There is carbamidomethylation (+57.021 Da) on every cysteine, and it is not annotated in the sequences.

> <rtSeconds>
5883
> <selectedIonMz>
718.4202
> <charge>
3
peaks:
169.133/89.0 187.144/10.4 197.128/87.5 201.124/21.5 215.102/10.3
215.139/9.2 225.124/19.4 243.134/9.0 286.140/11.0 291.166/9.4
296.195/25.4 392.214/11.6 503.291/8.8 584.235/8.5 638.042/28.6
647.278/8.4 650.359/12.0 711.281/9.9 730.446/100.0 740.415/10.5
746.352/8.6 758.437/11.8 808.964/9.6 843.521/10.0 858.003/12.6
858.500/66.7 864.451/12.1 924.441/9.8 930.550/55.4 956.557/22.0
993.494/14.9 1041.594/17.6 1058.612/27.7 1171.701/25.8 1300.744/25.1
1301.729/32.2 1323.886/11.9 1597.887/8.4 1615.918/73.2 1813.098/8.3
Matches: {"(ac)-SIPVVTTIELQSLPKLTSGK": "confident"}
Modifications: acetylation on the N-terminus | Calculated monoisotopic mass: 2152.2355 Da | Mass error: +1.5 ppm | Intensity explained: 67% | Protein: Phosphoribosylaminoimidazole-succinocarboxamide synthase (SMACR_02892, A0A8S8ZIL8) | Location: 2-21 | Observed mass: 2152.239 Da | Order not fixed by the main ion series: S1-I2, P3-V4, P14-L16, S18-K20
Peak assignments:
169.133 → int PV-CO
197.128 → int PV
201.124 → int VT
215.139 → a_2
225.124 → b_2-H2O
243.134 → b_2
291.166 → y_3
296.195 → int PVV
392.214 → y_4
730.446 → y_7
740.415 → b_7
843.521 → y_8
858.003 → y_16²⁺
930.550 → y_9
1041.594 → y_10-NH3
1058.612 → y_10
1171.701 → y_11
1300.744 → y_12
1597.887 → y_15-H2O
1615.918 → y_15
Probably mixed in: DLDKPFLM(ox)SVEDVFSIAGR/3 at m/z 719.03, with y_5 503.291, y_6 650.359, y_8 864.451, y_9 993.494

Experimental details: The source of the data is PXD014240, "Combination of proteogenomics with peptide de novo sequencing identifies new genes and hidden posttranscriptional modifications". Derived from Sordaria macrospora. Sample conditions: strain: R19027 (wild type); genotype: wild type; genome: PRJNA391581; material: mycelium; time: 7 days; medium: BMM liquid medium; method: trypsin digestion, pH 8. Enzyme used for proteolysis: trypsin.